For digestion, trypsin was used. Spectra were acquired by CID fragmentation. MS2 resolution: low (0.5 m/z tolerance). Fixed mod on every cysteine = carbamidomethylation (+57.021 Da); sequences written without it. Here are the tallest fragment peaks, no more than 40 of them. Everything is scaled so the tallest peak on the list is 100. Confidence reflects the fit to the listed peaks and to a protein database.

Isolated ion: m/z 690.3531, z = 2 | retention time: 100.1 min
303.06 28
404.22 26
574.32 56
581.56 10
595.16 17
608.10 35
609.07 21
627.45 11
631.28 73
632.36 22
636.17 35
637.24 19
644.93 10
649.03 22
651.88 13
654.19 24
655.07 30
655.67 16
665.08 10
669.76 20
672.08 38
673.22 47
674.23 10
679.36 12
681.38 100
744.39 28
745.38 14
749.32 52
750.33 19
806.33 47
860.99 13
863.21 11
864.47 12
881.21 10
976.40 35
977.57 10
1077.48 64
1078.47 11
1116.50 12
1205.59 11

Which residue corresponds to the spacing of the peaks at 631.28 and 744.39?
Here the gap is 113.11, a match for leucine or isoleucine (L/I) with its residue mass of 113.08.

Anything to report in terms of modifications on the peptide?
Yes, namely acetylation on the N-terminus.

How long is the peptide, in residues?
13 amino acid residues.

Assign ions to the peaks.
| m/z | ion |
|---|---|
| 404.22 | y4 |
| 574.32 | y6 |
| 631.28 | y7 |
| 744.39 | y8 |
| 636.17 | b5 |
| 749.32 | b6 |
| 806.33 | b7 |
| 863.21 | b8 |
| 976.40 | b9 |
| 1077.48 | b10 |
| 1205.59 | b12 |
| 1116.50 | b11-H2O |
| 303.06 | b2-H2O or y3 |
| 681.38 | p-H2O 2+ |
| 632.36 | y7 isotope |
| 637.24 | b5 isotope |
| 745.38 | y8 isotope |
| 750.33 | b6 isotope |
| 977.57 | b9 isotope |
| 1078.47 | b10 isotope |

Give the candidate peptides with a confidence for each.
1) [+42.0106]-MFSDIIGGLTGAR, 99%

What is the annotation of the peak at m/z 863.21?
m/z 863.21, ion b8, the first 8 residues (MFSDIIGG), charge 1+.

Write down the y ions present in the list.
y4, y6, y7 and y8.

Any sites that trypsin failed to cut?
None were missed.